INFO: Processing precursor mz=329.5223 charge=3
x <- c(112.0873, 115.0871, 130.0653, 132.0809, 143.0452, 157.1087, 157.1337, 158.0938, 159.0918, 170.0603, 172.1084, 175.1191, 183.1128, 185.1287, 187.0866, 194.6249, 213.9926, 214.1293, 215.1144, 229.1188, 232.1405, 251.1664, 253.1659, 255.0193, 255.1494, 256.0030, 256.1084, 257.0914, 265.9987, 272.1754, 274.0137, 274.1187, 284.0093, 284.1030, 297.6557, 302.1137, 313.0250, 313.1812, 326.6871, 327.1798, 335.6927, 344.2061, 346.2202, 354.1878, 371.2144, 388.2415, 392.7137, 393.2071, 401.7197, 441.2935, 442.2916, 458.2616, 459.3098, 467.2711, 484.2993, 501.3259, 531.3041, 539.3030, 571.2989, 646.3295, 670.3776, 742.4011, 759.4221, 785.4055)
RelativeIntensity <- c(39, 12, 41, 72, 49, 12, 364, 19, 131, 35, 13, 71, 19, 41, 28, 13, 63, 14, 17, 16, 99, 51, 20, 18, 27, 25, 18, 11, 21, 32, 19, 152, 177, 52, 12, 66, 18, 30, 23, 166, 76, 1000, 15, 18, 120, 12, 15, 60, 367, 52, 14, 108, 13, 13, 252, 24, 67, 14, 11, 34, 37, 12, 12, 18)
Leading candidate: ALDWLRGR, very strong
PTMs: none
Calculated monoisotopic mass: 985.5457 Da
Precursor error: -0.7 ppm
Share of listed intensity explained: 72%
Measured neutral mass: 985.545 Da
Matched peaks:
- y5++, 344.2061
- y6++, 401.7197
- a2, 157.1337
- y4-NH3, 484.2993
- int(DW-CO), 274.1187
- W immonium, 159.0918
- y3-NH3, 371.2144
- y7++, 458.2616
- y2, 232.1405
- y5-NH3++, 335.6927
- y1, 175.1191
- int(DW), 302.1137
- y6-NH3++, 393.2071
- y4++, 251.1664
- b2, 185.1287
- R-NH3 immonium, 112.0873
- y5-NH3, 670.3776
- y4, 501.3259
- y1-NH3, 158.0938
- y6-NH3, 785.4055
- y2-NH3, 215.1144
- int(LD), 229.1188
- y6-H2O++, 392.7137
- y2-H2O, 214.1293
- y3++, 194.6249
- y3, 388.2415
- y1-H2O, 157.1087
- int(DWLR), 571.2989

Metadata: organism=Homo sapiens. The digestion used trypsin. Precursors were fragmented using HCD.